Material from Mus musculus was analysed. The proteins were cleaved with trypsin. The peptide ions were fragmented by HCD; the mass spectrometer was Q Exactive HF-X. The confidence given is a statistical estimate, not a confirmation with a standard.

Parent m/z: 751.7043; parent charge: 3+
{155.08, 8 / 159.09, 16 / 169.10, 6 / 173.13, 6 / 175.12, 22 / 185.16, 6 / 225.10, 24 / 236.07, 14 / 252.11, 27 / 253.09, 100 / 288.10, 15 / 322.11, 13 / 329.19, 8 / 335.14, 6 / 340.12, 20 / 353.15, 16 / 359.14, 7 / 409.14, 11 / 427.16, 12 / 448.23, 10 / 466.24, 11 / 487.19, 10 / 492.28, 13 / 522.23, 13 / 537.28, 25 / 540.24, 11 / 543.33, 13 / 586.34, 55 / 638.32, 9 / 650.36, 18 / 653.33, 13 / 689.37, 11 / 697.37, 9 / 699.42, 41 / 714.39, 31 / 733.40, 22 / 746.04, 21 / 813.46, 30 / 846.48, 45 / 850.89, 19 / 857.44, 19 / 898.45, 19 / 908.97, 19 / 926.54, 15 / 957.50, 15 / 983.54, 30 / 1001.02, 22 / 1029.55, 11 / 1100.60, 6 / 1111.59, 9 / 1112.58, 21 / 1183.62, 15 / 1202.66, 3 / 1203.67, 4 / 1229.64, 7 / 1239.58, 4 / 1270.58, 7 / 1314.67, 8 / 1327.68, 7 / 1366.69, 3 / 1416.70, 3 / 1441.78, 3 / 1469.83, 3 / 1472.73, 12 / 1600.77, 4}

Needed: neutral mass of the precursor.
With 1.00728 as the proton mass, (m/z − 1.00728) × 3 = 2252.091 Da.

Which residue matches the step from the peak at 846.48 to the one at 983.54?
Observed 137.06, residue mass 137.06, matched to histidine (H).

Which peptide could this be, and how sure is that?
1. DHSSLLQGTMAEHFGVLTGPR | 0.99

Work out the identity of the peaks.
253.09 = b2, 846.48 = y8, 699.42 = y7, 983.54 = y9, 225.10 = a2, 175.12 = y1, 1001.02 = y19²⁺, 746.04 = precursor-NH3³⁺, 1112.58 = y10, 340.12 = b3, 857.44 = y16²⁺, 957.50 = y18²⁺, 1183.62 = y11, 322.11 = b3-H2O, 492.28 = y9²⁺, 522.23 = b5-H2O, 543.33 = y5, 653.33 = b6, 1472.73 = y14, 427.16 = b4, 540.24 = b5, 409.14 = b4-H2O, 1314.67 = y12, 155.08 = GP internal, 329.19 = y3, 1270.58 = b12, 1600.77 = y15

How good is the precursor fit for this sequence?
From the calculated m/z, 751.7075, an error of -4.3 ppm follows.

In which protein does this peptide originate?
Regulation of nuclear pre-mRNA domain-containing protein 2 (Rprd2, Q6NXI6), residues 1344 to 1364.

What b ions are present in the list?
b2, b3, b4, b5, b6 and b12.